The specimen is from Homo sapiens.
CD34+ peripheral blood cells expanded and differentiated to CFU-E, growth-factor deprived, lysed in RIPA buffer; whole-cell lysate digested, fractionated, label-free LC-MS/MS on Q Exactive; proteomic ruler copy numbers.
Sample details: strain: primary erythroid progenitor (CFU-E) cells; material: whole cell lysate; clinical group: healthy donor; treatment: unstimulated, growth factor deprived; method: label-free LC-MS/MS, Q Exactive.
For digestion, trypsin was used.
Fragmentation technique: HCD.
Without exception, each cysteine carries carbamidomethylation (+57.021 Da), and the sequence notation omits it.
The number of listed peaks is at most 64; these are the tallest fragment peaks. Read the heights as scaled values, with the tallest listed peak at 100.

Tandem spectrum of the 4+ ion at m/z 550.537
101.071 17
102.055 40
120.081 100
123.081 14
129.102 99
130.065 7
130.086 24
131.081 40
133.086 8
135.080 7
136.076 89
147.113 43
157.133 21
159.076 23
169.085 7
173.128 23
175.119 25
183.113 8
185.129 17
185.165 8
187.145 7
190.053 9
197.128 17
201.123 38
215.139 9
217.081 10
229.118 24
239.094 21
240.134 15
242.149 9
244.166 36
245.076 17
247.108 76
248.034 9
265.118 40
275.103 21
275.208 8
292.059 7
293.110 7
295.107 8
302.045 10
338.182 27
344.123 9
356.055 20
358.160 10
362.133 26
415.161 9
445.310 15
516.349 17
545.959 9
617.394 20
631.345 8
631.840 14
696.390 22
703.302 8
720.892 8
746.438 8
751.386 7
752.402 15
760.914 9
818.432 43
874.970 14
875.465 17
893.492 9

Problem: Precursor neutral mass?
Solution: A neutral mass of 2198.119 Da follows from (m/z − 1.00728) × 4.

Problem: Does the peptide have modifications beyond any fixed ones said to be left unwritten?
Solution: Modifications to report: none.

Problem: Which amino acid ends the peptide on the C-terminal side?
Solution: Lysine, K.

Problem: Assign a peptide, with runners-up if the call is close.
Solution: EYSALDELQKEFETAGLKK
Match confidence: very high

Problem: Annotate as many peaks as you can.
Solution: 147.113: y1+; 275.208: y2+; 445.310: y4+; 516.349: y5+; 617.394: y6+; 746.438: y7+; 893.492: y8+; 696.390: y12++; 760.914: y13++; 818.432: y14++; 545.959: y14+++; 874.970: y15++; 293.110: b2+; 129.102: y1-H2O+; 130.086: y1-NH3+; 631.345: y11-NH3++; 752.402: y13-NH3++; 275.103: b2-H2O+; 362.133: b3-H2O+; 102.055: a1+; 265.118: a2+; 131.081: int(SA-CO); 157.133: int(AL-CO); 159.076: int(SA); 185.129: int(AL); 201.123: int(LD-CO); 217.081: int(DE-CO); 229.118: int(LD); 242.149: int(LQ); 245.076: int(DE); 358.160: int(LDE); 101.071: imm Q; 120.081: imm F; 136.076: imm Y; 875.465: y15++ iso1

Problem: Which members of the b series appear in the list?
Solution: b2.

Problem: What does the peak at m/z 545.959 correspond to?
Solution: At m/z 545.959: y14+++, corresponding to the last 14 residues (DELQKEFETAGLKK), charge 3+.

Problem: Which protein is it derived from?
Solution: RWD domain-containing protein 3 (RWDD3, Q9Y3V2), residues 238 to 256.